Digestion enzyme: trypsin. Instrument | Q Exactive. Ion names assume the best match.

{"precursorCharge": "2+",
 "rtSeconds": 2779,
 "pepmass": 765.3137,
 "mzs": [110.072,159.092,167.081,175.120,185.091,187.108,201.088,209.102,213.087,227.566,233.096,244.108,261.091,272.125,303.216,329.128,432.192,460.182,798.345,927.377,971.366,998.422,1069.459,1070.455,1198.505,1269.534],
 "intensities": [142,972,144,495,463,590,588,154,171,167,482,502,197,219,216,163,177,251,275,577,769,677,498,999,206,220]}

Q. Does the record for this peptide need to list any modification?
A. Modifications to report: none.

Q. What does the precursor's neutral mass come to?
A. Using (m/z − 1.00728) × 2, the mass is 1528.613 Da.

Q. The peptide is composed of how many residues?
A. Residues: 13.

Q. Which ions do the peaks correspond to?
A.
- 175.120: y1 +R
- 798.345: y6
- 927.377: y7 +E
- 998.422: y8 +A
- 1069.459: y9 +A
- 1198.505: y10 +E
- 1269.534: y11 +A
- 261.091: b2 +EM
- 233.096: a2
- 272.125: internal AEA

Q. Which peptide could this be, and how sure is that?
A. EMAEAAEAMEYER
Match confidence: 99%

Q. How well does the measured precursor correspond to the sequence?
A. The m/z calculates to 765.3160, so the error is -3.0 ppm.

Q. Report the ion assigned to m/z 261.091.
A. The peak at m/z 261.091 comes from b2, that is, the first 2 residues (EM), charge 1+.